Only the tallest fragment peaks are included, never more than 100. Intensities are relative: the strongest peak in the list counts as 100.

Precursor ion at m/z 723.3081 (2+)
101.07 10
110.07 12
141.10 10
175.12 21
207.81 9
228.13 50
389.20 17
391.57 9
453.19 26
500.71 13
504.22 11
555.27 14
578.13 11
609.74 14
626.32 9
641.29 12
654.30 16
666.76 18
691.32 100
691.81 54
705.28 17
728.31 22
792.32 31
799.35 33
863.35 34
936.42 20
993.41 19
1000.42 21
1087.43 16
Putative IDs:
#1 INMSHASHDMM[Oxidation]R, 55%
#2 INMSHASHDM[Oxidation]MR, 45%
The fragments leave the site open.
Annotation (top candidate): 175.12 = y1 | 453.19 = y3 | 705.28 = y5 | 792.32 = y6 | 863.35 = y7 | 1000.42 = y8 | 500.71 = y8 2+ | 1087.43 = y9 | 609.74 = y10 2+ | 666.76 = y11 2+ | 228.13 = b2 | 654.30 = b6 | 993.41 = b9 | 389.20 = y3-CH4SO | 504.22 = y4-CH4SO | 728.31 = y6-CH4SO | 799.35 = y7-CH4SO | 936.42 = y8-CH4SO | 110.07 = immonium H

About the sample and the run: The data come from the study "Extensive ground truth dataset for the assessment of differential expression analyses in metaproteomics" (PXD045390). Protease used: trypsin. Recorded with HCD fragmentation (instrument: Orbitrap Exploris 480).